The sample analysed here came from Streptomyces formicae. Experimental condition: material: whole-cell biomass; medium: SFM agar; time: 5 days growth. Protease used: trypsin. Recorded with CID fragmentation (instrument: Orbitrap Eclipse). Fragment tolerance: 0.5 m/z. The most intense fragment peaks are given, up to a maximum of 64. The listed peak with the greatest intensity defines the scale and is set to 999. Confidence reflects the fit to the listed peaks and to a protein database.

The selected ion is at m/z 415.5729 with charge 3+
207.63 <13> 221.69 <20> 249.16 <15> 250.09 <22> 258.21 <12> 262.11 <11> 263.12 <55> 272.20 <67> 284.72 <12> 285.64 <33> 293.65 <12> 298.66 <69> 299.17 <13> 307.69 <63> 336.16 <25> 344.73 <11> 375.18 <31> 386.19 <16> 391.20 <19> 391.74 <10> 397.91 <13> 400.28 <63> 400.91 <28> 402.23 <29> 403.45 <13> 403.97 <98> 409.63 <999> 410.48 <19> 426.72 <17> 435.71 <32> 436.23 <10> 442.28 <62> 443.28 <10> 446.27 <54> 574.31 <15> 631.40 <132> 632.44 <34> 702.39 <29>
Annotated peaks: 272.20 -> b2^2; 336.16 -> b4^2; 375.18 -> y3; 400.28 -> b5^2; 402.23 -> y8^2; 409.63 -> prec-H2O^3; 435.71 -> b6^2; 442.28 -> b1; 443.28 -> b1 iso1; 446.27 -> y4; 631.40 -> y6; 632.44 -> y6 iso1; 702.39 -> y7
Hits: {"[+304.2071]-HTAGQALSR": "99%"}
Monoisotopic mass: 1243.6958 Da
Explained intensity: 72%
Backbone bonds with an ion: 6 of 8
Observed mass: 1243.697 Da
Order taken from the database: L7-R9